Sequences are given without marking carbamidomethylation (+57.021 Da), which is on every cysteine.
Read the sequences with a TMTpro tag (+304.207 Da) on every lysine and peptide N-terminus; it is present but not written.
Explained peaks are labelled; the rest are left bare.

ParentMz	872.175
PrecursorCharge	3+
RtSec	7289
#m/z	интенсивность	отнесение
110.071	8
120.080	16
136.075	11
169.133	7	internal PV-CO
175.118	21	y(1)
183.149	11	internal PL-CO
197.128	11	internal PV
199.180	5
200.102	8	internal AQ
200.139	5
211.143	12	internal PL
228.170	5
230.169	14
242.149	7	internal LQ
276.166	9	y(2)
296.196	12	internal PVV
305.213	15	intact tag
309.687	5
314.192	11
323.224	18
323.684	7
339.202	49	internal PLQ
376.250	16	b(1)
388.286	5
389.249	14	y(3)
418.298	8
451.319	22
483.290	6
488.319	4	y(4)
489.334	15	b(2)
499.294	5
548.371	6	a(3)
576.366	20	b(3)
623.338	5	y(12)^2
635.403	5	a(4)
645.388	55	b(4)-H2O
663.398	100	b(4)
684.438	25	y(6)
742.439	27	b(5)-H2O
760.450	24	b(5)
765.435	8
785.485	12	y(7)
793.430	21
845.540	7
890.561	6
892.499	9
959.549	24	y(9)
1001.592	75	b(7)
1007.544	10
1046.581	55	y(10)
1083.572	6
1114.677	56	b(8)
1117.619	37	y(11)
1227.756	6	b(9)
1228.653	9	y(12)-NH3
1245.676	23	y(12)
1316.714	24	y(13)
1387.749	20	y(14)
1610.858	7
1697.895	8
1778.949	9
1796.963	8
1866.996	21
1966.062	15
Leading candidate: ALSSPLQLLAAQASSSTPVVITR [99%]
Theoretical neutral mass: 2613.5026 Da
Intensity explained: 74%
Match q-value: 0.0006
Protein match: Forkhead box protein K1 (Foxk1, P42128)
Observed mass: 2613.503 Da
Specificity: one end was not made by the enzyme
Order taken from the database: L6-Q7, P18-V19

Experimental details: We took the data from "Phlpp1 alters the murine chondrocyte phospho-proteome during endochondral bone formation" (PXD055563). Material from Mus musculus was analysed. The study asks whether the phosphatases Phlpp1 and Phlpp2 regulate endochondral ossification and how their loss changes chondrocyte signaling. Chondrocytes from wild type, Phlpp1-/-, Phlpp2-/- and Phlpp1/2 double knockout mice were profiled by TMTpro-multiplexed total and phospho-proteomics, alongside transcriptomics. Digestion of the proteins employed trypsin. Instrument used: Orbitrap Fusion Lumos.